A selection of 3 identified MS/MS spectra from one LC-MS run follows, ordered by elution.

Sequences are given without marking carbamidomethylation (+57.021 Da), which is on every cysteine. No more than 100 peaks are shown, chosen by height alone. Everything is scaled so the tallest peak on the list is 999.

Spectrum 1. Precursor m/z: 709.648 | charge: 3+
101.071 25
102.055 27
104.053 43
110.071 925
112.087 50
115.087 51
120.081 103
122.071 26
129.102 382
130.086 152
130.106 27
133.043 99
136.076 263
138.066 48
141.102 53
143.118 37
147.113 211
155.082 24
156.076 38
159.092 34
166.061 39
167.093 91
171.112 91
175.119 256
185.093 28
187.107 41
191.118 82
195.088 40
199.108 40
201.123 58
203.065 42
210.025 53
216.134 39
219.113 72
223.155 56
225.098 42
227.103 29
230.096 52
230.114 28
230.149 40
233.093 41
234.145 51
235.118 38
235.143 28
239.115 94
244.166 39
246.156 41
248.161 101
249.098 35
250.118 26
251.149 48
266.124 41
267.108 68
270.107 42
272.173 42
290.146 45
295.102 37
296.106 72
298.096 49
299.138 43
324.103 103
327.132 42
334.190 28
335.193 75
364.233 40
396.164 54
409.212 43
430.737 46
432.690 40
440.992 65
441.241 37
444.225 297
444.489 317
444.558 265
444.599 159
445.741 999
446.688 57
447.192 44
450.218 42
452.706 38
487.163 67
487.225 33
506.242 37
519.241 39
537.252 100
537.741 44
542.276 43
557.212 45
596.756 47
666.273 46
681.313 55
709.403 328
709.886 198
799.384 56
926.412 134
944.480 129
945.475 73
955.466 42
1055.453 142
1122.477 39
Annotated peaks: 147.113 = y1 | 248.161 = y2 | 335.193 = y3 | 450.218 = y4 | 537.252 = y5 | 799.384 = y7 | 1122.477 = y9 | 199.108 = b2 | 446.688 = b8²⁺ | 129.102 = y1-H2O | 130.086 = y1-NH3 | 230.149 = y2-H2O | 159.092 = y3-H2O²⁺ | 519.241 = y5-H2O | 171.112 = a2 | 487.163 = int. CYY | 110.071 = immonium H | 133.043 = immonium C(cam) | 136.076 = immonium Y | 130.106 = y1-H2O isotope | 447.192 = b8²⁺ isotope
Plausible peptides:
1. TPCHTTGHICYYVSDSTK (confidence 95%)

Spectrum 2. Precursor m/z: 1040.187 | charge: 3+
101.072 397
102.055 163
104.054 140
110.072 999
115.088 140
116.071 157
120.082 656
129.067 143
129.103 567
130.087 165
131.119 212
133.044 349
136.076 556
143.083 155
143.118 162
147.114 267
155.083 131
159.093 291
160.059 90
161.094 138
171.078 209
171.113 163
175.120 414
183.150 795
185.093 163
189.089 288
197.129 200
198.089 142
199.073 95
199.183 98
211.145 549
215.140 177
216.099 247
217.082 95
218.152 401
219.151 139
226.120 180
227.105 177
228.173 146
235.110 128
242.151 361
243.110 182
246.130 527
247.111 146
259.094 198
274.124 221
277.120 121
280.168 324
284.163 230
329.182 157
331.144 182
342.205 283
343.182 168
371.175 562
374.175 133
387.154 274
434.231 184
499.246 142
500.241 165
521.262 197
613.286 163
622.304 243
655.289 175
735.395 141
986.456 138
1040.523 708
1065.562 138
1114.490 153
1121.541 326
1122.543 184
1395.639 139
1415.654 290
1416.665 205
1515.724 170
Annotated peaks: 147.114 = y1 | 218.152 = y2 | 434.231 = y4 | 521.262 = y5 | 622.304 = y6 | 735.395 = y7 | 1121.541 = y11 | 189.089 = b2 | 1415.654 = b13 | 129.103 = y1-H2O | 130.087 = y1-NH3 | 329.182 = y3-H2O | 171.078 = b2-H2O | 284.163 = b3-H2O | 500.241 = b5-NH3 | 161.094 = a2 | 242.151 = int. IGA | 331.144 = int. CIG | 371.175 = int. PLC | 374.175 = int. PFE | 387.154 = int. GAEE | 101.072 = immonium Q | 102.055 = immonium E | 104.054 = immonium M | 110.072 = immonium H | 120.082 = immonium F | 133.044 = immonium C(cam) | 1122.543 = y11 isotope | 1416.665 = b13 isotope
Plausible peptides:
1. STIQSMLSHGPFEVPLCIGAEELTSSEAK (confidence 90%)

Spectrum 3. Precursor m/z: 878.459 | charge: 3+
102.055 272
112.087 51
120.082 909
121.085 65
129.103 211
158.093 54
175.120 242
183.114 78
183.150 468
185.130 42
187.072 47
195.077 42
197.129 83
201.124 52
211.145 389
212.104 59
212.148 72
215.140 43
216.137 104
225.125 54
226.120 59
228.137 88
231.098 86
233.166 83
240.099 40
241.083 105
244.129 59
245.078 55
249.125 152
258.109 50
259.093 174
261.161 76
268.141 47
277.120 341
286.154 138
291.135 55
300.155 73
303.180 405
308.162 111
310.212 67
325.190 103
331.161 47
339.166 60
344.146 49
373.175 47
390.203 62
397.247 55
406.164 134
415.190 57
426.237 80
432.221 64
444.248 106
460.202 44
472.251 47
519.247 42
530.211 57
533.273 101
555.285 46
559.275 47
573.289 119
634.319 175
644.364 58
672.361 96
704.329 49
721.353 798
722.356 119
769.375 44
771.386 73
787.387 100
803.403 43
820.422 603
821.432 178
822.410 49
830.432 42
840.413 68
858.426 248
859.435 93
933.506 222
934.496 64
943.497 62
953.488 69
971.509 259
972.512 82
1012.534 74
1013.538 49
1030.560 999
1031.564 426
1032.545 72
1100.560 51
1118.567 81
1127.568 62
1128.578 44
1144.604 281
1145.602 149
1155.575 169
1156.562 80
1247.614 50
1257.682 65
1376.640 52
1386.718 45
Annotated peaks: 175.120 = y1 | 303.180 = y2 | 432.221 = y3 | 533.273 = y4 | 634.319 = y5 | 721.353 = y6 | 820.422 = y7 | 933.506 = y8 | 1030.560 = y9 | 1144.604 = y10 | 1257.682 = y11 | 1386.718 = y12 | 201.124 = b2 | 444.248 = b4 | 573.289 = b5 | 672.361 = b6 | 787.387 = b7 | 858.426 = b8 | 971.509 = b9 | 1118.567 = b10 | 1247.614 = b11 | 158.093 = y1-NH3 | 286.154 = y2-NH3 | 415.190 = y3-NH3 | 704.329 = y6-NH3 | 803.403 = y7-NH3 | 1012.534 = y9-H2O | 1127.568 = y10-NH3 | 183.114 = b2-H2O | 426.237 = b4-H2O | 555.285 = b5-H2O | 769.375 = b7-H2O | 840.413 = b8-H2O | 953.488 = b9-H2O | 1100.560 = b10-H2O | 644.364 = a6 | 830.432 = a8 | 183.150 = int. PL-CO | 185.130 = int. AL | 187.072 = int. DA | 211.145 = int. PL | 212.104 = int. NP | 216.137 = int. SK | 228.137 = int. LN | 231.098 = int. TE | 233.166 = int. LF-CO | 240.099 = int. EQ-H2O | 241.083 = int. EE-H2O | 244.129 = int. KD | 245.078 = int. DE | 249.125 = int. FE-CO | 258.109 = int. EQ | 259.093 = int. EE | 261.161 = int. LF | 277.120 = int. FE | 300.155 = int. DAL | 310.212 = int. PLV | 325.190 = int. LNP | 331.161 = int. SKD | 344.146 = int. DEV | 373.175 = int. KDE | 390.203 = int. LFE | 397.247 = int. PLVS | 406.164 = int. FEE | 519.247 = int. LFEE | 102.055 = immonium E | 112.087 = immonium R-NH3 | 120.082 = immonium F | 121.085 = immonium F isotope | 212.148 = int. PL isotope | 722.356 = y6 isotope | 821.432 = y7 isotope | 859.435 = b8 isotope | 972.512 = b9 isotope | 1013.538 = y9-H2O isotope | 1031.564 = y9 isotope | 1128.578 = y10-NH3 isotope | 1145.602 = y10 isotope
Plausible peptides:
1. LSKDEVDALFEELNPLVSTTEQR (confidence 99%)

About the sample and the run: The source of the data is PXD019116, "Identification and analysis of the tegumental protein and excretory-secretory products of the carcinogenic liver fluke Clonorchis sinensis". The study's record names Rattus norvegicus and Clonorchis sinensis. Sample conditions: time: adult stage. Proteins were digested with trypsin. The instrument used was LTQ Orbitrap Elite.